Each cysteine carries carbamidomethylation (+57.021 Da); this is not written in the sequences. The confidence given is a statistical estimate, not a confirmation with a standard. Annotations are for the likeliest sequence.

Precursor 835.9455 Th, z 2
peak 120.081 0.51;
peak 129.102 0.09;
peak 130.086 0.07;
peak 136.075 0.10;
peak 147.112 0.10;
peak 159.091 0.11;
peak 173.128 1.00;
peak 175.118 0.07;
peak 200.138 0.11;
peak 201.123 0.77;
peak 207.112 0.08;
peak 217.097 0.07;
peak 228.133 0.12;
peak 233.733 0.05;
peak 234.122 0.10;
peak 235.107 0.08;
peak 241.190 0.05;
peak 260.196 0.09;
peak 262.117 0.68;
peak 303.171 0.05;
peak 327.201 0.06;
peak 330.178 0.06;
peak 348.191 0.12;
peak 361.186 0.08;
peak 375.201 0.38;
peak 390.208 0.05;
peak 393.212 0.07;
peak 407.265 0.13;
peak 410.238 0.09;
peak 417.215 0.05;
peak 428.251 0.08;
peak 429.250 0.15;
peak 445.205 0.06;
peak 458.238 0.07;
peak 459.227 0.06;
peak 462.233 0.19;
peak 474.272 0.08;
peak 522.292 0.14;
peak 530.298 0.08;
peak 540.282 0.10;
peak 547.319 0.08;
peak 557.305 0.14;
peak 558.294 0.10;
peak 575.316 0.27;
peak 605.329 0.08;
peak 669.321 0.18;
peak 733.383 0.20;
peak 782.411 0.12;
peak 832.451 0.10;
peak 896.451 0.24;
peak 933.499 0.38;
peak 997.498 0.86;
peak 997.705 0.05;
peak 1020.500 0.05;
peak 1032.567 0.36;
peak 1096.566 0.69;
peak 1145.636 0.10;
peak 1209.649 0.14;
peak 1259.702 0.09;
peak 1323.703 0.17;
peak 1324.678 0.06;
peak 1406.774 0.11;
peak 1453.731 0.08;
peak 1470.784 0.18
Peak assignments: -
Top hit: unknown

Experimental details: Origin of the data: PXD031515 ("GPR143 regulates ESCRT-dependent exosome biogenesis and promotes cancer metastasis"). The sample was obtained from Homo sapiens. The spectra were recorded on Q Exactive.